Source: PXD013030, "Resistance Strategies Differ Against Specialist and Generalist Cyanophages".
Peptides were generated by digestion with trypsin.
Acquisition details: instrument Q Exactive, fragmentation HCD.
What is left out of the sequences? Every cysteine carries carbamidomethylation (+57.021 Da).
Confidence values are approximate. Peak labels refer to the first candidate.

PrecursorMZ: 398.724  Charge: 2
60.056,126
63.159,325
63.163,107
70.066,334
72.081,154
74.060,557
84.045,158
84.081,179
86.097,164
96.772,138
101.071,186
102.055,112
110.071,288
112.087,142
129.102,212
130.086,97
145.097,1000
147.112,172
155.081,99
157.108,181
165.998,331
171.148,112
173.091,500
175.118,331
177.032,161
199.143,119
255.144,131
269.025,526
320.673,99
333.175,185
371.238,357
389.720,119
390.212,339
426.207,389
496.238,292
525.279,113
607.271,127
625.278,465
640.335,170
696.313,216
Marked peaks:
y(1)	175.118
y(3)	371.238
y(6)	640.335
y(6)²⁺	320.673
b(4)	426.207
b(5)	525.279
y(1)-H2O	157.108
y(2)-NH3	255.144
p-H2O²⁺	389.720
p-NH3²⁺	390.212
Imm-P	70.066
Imm-V	72.081
Imm-R-NH3	112.087
Suggested sequence: RPGDVPR [0.98]
Modifications: none | Cleavages seen: 4 of 6 | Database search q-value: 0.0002 | Neutral mass: 795.433 Da | Stretches of unproven order: P2-D4